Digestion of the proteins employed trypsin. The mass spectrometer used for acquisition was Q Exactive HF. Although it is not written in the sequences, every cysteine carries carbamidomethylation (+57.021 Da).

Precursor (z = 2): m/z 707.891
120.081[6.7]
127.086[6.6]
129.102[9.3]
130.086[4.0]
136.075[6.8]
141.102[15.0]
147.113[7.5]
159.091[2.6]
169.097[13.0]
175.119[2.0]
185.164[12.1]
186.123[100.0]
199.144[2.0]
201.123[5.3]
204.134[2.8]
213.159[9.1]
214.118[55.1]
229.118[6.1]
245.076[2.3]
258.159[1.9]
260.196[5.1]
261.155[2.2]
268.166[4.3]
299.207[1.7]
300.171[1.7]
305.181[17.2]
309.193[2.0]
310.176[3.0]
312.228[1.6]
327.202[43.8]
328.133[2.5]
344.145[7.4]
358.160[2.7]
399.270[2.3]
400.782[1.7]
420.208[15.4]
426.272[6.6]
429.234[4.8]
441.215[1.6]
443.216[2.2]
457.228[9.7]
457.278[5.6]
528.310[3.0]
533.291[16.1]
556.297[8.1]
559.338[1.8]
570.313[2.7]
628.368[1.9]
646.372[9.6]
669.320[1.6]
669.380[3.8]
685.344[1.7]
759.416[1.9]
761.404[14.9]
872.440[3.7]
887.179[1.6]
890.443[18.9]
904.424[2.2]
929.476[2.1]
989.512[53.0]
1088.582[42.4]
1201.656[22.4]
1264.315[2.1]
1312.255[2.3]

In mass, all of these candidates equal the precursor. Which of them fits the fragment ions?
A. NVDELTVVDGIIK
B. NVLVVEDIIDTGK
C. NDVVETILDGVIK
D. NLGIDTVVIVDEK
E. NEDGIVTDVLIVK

The peptide is NVLVVEDIIDTGK (B).

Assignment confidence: 99%
Peak assignments: [(129.102, "y1-H2O"), (130.086, "y1-NH3"), (147.113, "y1"), (185.164, "int. VL-CO"), (186.123, "a2"), (199.144, "int. VV"), (201.123, "int. VE-CO"), (204.134, "y2"), (213.159, "int. VL"), (214.118, "b2"), (229.118, "int. VE"), (245.076, "int. ED"), (299.207, "a3"), (305.181, "y3"), (309.193, "b3-H2O"), (310.176, "b3-NH3"), (312.228, "int. VLV"), (327.202, "b3"), (344.145, "int. VED"), (358.160, "int. EDI"), (420.208, "y4"), (426.272, "b4"), (443.216, "int. VVED"), (457.228, "int. VEDI"), (533.291, "y5"), (628.368, "y6-H2O"), (646.372, "y6"), (761.404, "y7"), (872.440, "y8-H2O"), (890.443, "y8"), (989.512, "y9"), (1088.582, "y10"), (1201.656, "y11")]